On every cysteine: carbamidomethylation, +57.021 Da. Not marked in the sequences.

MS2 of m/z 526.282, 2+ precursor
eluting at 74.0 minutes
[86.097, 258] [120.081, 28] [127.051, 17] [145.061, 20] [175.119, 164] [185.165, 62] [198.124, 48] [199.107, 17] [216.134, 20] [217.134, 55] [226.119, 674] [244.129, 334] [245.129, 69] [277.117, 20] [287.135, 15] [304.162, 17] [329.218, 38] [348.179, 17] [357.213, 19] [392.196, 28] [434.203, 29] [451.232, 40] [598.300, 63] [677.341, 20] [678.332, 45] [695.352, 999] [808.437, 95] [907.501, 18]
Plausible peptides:
  GSVIPFFER (prob. 0.99)
Mods: none
Molecular formula: C50H74N12O13
Calculated monoisotopic mass: 1050.5498 Da
Measured neutral mass: 1050.549 Da
Order not shown by the fragments: G1-S2
Explained peaks: 175.119 (y1) | 304.162 (y2) | 451.232 (y3) | 598.300 (y4) | 695.352 (y5) | 348.179 (y5^2) | 808.437 (y6) | 907.501 (y7) | 145.061 (b2) | 244.129 (b3) | 357.213 (b4) | 287.135 (y2-17) | 434.203 (y3-17) | 677.341 (y5-18) | 678.332 (y5-17) | 127.051 (b2-18) | 226.119 (b3-18) | 216.134 (a3) | 329.218 (a4) | 217.134 (internal PF-28) | 245.129 (internal PF) | 277.117 (internal FE) | 392.196 (internal PFF) | 86.097 (Imm-L/I) | 120.081 (Imm-F)

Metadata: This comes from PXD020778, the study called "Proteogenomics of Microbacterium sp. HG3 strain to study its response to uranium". Sample source (organism): Microbacterium sp. Sample conditions: strain: HG3. Proteins were subjected to digestion with trypsin. Mass spectrometer used: Q Exactive HF.